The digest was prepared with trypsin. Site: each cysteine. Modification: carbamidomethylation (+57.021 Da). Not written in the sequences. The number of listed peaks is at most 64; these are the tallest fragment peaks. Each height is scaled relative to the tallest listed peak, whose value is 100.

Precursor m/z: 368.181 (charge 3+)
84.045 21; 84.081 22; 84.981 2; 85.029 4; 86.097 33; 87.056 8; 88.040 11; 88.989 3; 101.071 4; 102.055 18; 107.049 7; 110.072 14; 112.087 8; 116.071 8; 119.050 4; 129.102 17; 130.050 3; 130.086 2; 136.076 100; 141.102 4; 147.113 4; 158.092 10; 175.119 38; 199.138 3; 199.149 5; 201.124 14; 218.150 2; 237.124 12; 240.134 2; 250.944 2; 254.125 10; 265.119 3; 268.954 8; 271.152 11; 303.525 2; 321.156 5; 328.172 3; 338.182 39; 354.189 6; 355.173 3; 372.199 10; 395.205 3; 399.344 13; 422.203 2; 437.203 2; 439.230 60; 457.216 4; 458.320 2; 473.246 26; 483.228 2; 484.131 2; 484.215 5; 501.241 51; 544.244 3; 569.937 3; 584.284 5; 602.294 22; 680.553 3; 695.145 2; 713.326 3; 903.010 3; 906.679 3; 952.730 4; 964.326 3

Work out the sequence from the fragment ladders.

For the precursor at m/z 368.181 in charge state 3+, the neutral mass is 1101.521 Da.

From a start of water plus a proton (19.018), the y ions read from the C-terminal end:
y1 175.119: +156.101 = R
y2 338.182: +163.063 = Y
y3 439.230: +101.048 = T
y4 602.294: +163.064 = Y
Delta mass, final y ion to intact peptide (MH+): 500.23 = a gap that this step does not resolve

Start at 1.007 (a proton) and follow the b series from the N-terminus:
b2 271.152: +270.145 = a gap consistent with N + R
b3 372.199: +101.047 = T
b4 501.241: +129.042 = E

Combined: [270.145]TEYTYR. These steps give only the mass of each gap.

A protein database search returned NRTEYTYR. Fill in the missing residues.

270.145 = NR (calculated 270.144)
Its calculated mass is 1101.520 Da, and the precursor gives 1101.521.

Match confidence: firm
Interpreted peaks:
175.119: y1+
338.182: y2+
439.230: y3+
602.294: y4+
271.152: b2+
372.199: b3+
501.241: b4+
158.092: y1-NH3+
321.156: y2-NH3+
422.203: y3-NH3+
584.284: y4-H2O+
713.326: y5-H2O+
254.125: b2-NH3+
354.189: b3-H2O+
355.173: b3-NH3+
483.228: b4-H2O+
484.215: b4-NH3+
87.056: a1+
473.246: a4+
237.124: YT-CO internal
265.119: YT internal
84.045: E-H2O immonium
102.055: E immonium
112.087: R-NH3 immonium
136.076: Y immonium